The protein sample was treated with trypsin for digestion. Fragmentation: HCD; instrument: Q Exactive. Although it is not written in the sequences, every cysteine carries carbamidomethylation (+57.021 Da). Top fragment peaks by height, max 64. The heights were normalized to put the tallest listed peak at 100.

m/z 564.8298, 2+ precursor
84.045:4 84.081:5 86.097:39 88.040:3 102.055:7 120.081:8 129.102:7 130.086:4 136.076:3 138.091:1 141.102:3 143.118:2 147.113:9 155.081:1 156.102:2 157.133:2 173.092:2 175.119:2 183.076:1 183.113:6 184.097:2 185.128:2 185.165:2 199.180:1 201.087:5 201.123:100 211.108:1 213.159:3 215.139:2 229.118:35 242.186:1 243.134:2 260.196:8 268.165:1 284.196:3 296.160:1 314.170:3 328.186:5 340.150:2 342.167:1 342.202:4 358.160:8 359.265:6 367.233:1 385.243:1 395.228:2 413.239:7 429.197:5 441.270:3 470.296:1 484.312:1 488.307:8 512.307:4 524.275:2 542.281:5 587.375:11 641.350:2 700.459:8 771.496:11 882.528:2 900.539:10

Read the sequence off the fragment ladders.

For precursor m/z 564.8298 and charge 2+: neutral mass 1127.645 Da.

Series: y; read from: C-terminus; start: water plus a proton (19.018):
y1 147.113: +128.095 = K
y2 260.196: +113.083 = L/I
y3 359.265: +99.069 = V
y4 488.307: +129.042 = E
y5 587.375: +99.068 = V
y6 700.459: +113.084 = L/I
y7 771.496: +71.037 = A
y8 900.539: +129.043 = E
From: last y ion; to: whole peptide (MH+); difference: 228.11 = maybe D + L/I, or E + V; order not shown

b-ion series, N-terminus onward, starting at 1.007 (a proton):
b2 229.118: +228.111 = maybe D + L/I, or E + V, or M + P; order not shown
b3 358.160: +129.042 = E
b4 429.197: +71.037 = A
b5 542.281: +113.084 = L/I
b6 641.350: +99.069 = V

The steps fix (228.111 Da)EALVEVLK, where a mass stands for residues that they leave open. Read L as L or I.

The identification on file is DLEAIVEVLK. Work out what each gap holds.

Gap 228.111 -> DL (228.111)
Total: 1127.644 Da calculated, 1127.645 Da from the precursor.

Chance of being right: 99%
Ion assignments: [(147.113, "y1"), (260.196, "y2"), (359.265, "y3"), (488.307, "y4"), (587.375, "y5"), (700.459, "y6"), (771.496, "y7"), (900.539, "y8"), (229.118, "b2"), (358.160, "b3"), (429.197, "b4"), (542.281, "b5"), (641.350, "b6"), (129.102, "y1-H2O"), (130.086, "y1-NH3"), (242.186, "y2-H2O"), (470.296, "y4-H2O"), (882.528, "y8-H2O"), (211.108, "b2-H2O"), (340.150, "b3-H2O"), (524.275, "b5-H2O"), (88.040, "a1"), (201.123, "a2"), (157.133, "internal-AI-CO"), (173.092, "internal-EA-CO"), (183.076, "internal-EA-H2O"), (185.128, "internal-AI"), (185.165, "internal-IV-CO"), (201.087, "internal-EA"), (213.159, "internal-IV"), (215.139, "internal-LE-CO"), (243.134, "internal-LE"), (284.196, "internal-AIV"), (296.160, "internal-LEA-H2O"), (314.170, "internal-LEA"), (328.186, "internal-VEV"), (342.202, "internal-IVE"), (413.239, "internal-EAIV"), (441.270, "internal-IVEV"), (84.045, "E-H2O immonium"), (84.081, "K-NH3 immonium"), (86.097, "L/I immonium"), (102.055, "E immonium")]